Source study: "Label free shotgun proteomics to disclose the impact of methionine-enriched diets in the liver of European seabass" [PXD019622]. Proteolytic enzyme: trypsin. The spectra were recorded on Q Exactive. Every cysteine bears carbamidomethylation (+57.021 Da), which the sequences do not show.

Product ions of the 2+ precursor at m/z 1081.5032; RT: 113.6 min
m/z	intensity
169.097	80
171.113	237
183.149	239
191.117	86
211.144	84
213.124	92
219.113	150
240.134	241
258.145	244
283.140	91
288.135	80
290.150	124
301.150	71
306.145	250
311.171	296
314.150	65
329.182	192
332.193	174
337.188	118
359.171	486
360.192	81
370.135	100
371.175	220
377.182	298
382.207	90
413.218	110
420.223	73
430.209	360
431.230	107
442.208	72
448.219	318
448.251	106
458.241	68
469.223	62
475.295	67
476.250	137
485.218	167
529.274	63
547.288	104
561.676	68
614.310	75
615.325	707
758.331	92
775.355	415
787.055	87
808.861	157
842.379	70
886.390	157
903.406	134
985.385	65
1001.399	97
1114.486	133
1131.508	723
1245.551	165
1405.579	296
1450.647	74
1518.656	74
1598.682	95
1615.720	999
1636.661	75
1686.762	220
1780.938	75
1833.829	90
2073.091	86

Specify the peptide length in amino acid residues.
Number of residues: 19.

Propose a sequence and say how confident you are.
AVSAFAPICNPMQCPWGQK
Estimated confidence: near certain, 99%
Could also be: n/a

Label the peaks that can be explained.
332.193  y3
615.325  y5
775.355  y6
903.406  y7
1131.508  y9
1245.551  y10
1405.579  y11
1518.656  y12
1615.720  y13
1686.762  y14
1833.829  y15
171.113  b2
258.145  b3
329.182  b4
476.250  b5
547.288  b6
758.331  y6-NH3
886.390  y7-NH3
1114.486  y9-NH3
1598.682  y13-NH3
240.134  b3-H2O
311.171  b4-H2O
458.241  b5-H2O
529.274  b6-H2O
169.097  AP internal
183.149  PI-CO internal
191.117  AF-CO internal
211.144  PI internal
219.113  AF internal
288.135  SAF-H2O internal
290.150  AFA internal
306.145  SAF internal
371.175  PIC internal
377.182  SAFA internal
469.223  PWGQ internal
485.218  PICN internal

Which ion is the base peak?
The signal at m/z 1615.720 is annotated y13: the last 13 residues (PICNPMQCPWGQK), charge 1+.

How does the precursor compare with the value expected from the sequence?
The m/z should be 1081.5026 in theory, so the error is +0.5 ppm.

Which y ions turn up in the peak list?
y3, y5, y6, y7, y9, y10, y11, y12, y13, y14 and y15.

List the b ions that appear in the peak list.
b2, b3, b4, b5 and b6.